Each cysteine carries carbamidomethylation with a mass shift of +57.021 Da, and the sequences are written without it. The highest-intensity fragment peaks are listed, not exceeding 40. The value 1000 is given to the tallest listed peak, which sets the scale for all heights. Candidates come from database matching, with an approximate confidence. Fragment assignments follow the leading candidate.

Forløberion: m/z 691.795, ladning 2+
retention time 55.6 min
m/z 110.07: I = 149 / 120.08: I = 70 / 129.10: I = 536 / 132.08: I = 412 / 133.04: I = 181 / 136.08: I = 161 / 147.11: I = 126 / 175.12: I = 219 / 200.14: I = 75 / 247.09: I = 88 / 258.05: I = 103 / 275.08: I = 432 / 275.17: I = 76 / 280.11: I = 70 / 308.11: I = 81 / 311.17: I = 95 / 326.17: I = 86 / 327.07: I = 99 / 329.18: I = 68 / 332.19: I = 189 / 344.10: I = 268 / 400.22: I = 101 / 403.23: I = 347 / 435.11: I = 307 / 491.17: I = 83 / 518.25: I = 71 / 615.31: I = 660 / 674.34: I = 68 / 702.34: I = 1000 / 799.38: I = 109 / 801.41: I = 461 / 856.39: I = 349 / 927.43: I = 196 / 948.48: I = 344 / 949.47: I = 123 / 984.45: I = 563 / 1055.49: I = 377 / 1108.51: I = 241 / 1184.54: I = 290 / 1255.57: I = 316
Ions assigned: {"120.08": "F immonium", "129.10": "y1-18", "133.04": "C(cam) immonium", "147.11": "y1", "247.09": "a2", "258.05": "b2-17", "275.08": "b2", "275.17": "y3", "280.11": "CF-28 internal", "308.11": "CF internal", "332.19": "y4", "403.23": "y5", "435.11": "b3", "518.25": "y6", "615.31": "y7", "702.34": "y8", "801.41": "y9", "948.48": "y10", "1108.51": "y11"}
Call: NCCFVSPDAGGAK (99%)
Modified residues: only the fixed ones
Calculated monoisotopic mass: 1381.5755 Da
Bonds covered: 10 of 12
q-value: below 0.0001
From protein: ribose-phosphate diphosphokinase (DPMN_115477, A0A9D4KM13)
Location: 38-50
Residues whose order the peaks leave open: N1-C2, G11-A12
Probable second peptide in the scan: KAEAGAGGGEFSFR, charge 2, m/z 692.33; its peaks: y1 175.12, b2 200.14, b3 329.18, b4 400.22, y7 799.38, y8 856.39, y9 927.43, y10 984.45, y11 1055.49, y13 1255.57

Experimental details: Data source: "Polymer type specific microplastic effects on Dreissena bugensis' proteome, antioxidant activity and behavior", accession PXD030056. The sample was taken from Dreissena rostriformis bugensis. Digestive gland lysed in urea/thiourea/CHAPS buffer, sonicated, reduced, alkylated and trypsin-digested in solution; nano-LC on PepMap C18 (50 cm) with 170 min gradient; Q Exactive HF-X data-dependent acquisition, top 15. Experimental condition: material: digestive gland. For digestion, trypsin was used. The measurements were made on Q Exactive HF-X.